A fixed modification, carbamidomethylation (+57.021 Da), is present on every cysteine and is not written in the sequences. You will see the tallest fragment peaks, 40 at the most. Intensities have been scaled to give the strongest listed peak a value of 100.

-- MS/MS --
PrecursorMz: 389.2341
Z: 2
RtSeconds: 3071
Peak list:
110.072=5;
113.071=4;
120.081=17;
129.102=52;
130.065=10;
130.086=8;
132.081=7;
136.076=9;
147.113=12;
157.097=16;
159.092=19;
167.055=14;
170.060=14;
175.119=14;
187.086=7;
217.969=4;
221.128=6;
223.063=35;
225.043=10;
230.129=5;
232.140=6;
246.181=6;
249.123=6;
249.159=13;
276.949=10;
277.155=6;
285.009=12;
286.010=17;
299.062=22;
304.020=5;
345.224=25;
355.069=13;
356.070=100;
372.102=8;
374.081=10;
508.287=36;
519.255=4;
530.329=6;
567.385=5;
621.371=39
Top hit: GVLYLGR
Conf.: near certain, 99%
Modifications: none
Molecular formula: C36H60N10O9
Mass error: -1.1 ppm
Intensity explained: 32%
Backbone bonds with an ion: 5 of 6
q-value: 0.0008
Protein match: Rna-binding domain-containing protein (A0A0F7SV80)
Protein positions: 175-181
Taxon: Phaffia rhodozyma
Order not fixed by the main ion series: G1-V2
Marked peaks:
a2	129.10
imm Y	136.08
b2	157.10
y1	175.12
y2	232.14
y3	345.22
y4	508.29
y5	621.37

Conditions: Sample from Phaffia rhodozyma. The sample: strain: CBS 6938; material: cells; time: 12 h culture; extract: K-ε-GG ubiquitin remnant peptide enrichment. Enzymatic digestion was performed using trypsin. MS instrument: Q Exactive HF-X | fragmentation: HCD.